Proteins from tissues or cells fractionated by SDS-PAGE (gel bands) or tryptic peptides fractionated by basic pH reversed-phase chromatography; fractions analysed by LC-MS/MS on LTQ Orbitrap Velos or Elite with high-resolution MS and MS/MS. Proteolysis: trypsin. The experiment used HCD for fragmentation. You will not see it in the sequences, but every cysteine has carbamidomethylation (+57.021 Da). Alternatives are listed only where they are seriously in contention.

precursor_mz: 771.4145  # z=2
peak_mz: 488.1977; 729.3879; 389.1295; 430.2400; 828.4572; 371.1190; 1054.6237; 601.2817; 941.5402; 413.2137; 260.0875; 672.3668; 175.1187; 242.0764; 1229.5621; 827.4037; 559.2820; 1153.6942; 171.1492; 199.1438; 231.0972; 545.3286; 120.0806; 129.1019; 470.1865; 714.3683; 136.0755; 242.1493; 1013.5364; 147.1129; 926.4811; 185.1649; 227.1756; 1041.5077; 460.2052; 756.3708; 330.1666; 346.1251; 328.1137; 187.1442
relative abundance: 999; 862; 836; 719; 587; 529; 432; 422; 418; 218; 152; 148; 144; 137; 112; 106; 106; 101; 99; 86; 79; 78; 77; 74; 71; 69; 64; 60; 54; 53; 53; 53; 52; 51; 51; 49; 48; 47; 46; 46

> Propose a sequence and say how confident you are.
#1 [Carbamyl]-DTEVLLVGLEPGTR | firm

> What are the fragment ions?
175.1187 y1 | 227.1756 int(LL) | 231.0972 int(TE) | 242.0764 b2-H2O | 260.0875 b2 | 330.1666 int(TEV) | 371.1190 b3-H2O | 389.1295 b3 | 413.2137 y4-NH3 | 430.2400 y4 | 460.2052 a4 | 470.1865 b4-H2O | 488.1977 b4 | 559.2820 y5 | 601.2817 b5 | 672.3668 y6 | 714.3683 b6 | 729.3879 y7 | 828.4572 y8 | 941.5402 y9 | 1054.6237 y10 | 1153.6942 y11

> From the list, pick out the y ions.
y1, y4, y5, y6, y7, y8, y9, y10 and y11.

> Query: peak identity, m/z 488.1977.
The signal at m/z 488.1977 corresponds to b4, namely the first 4 residues (DTEV), charge 1+.

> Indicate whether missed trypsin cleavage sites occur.
No.

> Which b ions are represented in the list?
b2, b3, b4, b5 and b6.